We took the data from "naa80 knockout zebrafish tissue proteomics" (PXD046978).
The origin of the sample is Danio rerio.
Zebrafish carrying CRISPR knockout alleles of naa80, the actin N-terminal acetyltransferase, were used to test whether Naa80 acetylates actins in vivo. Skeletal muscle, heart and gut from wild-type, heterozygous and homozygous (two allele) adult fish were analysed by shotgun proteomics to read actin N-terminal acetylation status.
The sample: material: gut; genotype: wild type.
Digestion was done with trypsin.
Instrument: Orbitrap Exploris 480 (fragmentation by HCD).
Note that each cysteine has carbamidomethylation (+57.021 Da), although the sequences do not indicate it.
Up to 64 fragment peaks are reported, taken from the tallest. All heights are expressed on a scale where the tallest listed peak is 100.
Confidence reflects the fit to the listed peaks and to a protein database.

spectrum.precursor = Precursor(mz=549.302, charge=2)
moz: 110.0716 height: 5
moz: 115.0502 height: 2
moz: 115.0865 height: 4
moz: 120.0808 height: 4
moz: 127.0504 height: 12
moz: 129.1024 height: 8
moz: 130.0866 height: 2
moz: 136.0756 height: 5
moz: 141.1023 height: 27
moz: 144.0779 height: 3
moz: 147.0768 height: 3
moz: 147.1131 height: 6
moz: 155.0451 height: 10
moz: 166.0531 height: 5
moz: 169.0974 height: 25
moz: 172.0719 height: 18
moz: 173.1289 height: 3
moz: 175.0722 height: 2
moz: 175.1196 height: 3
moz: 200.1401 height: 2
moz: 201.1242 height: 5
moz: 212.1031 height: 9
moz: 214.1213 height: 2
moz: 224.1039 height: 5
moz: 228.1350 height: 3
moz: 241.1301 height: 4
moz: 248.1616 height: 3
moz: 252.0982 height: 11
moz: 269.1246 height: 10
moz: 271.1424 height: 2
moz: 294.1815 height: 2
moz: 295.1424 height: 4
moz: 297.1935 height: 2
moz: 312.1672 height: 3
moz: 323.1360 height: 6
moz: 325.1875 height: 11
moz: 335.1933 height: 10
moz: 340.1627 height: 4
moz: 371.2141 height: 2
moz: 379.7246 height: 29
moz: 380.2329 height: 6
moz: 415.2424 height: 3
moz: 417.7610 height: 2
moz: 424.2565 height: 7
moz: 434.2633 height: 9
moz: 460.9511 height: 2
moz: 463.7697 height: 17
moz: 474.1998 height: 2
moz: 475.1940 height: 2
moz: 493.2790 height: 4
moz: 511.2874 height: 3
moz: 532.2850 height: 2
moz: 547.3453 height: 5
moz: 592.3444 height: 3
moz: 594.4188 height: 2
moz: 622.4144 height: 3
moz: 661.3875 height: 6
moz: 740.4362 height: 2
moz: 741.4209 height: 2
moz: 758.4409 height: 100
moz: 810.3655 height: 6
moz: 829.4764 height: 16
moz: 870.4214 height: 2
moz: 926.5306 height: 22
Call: GNPAPNIVSTK
Match confidence: 99%
PTMs: none
Molecular formula: C47H80N14O16
Calculated monoisotopic mass: 1096.5877 Da
Share of listed intensity explained: 81%
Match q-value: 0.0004
Source protein: Aminopeptidase (anpepb.1, A4FUN4)
Protein's organism: Danio rerio
Neutral mass: 1096.589 Da
Labelled peaks: y1 +K at 147.1131 | y2 +T at 248.1616 | y3 +S at 335.1933 | y4 +V at 434.2633 | y5 +I at 547.3453 | y6 +N at 661.3875 | y7 +P at 758.4409 | y7²⁺ at 379.7246 | y8 +A at 829.4764 | y8²⁺ at 415.2424 | y9 +P at 926.5306 | y9²⁺ at 463.7697 | b2 +GN at 172.0719 | b3 +P at 269.1246 | b4 +A at 340.1627 | y1-H2O at 129.1024 | y1-NH3 at 130.0866 | y7-H2O at 740.4362 | y7-NH3 at 741.4209 | y7-NH3²⁺ at 371.2141 | b2-NH3 at 155.0451 | b3-NH3 at 252.0982 | b4-NH3 at 323.1360 | a2 at 144.0779 | a3 at 241.1301 | a4 at 312.1672 | int PA-CO at 141.1023 | int PA at 169.0974 | int NI-CO at 200.1401 | int NP at 212.1031 | int NI at 228.1350 | int PNI at 325.1875 | int PNIV at 424.2565 | int PAPNI at 493.2790 | int PNIVS at 511.2874 | int PAPNIV at 592.3444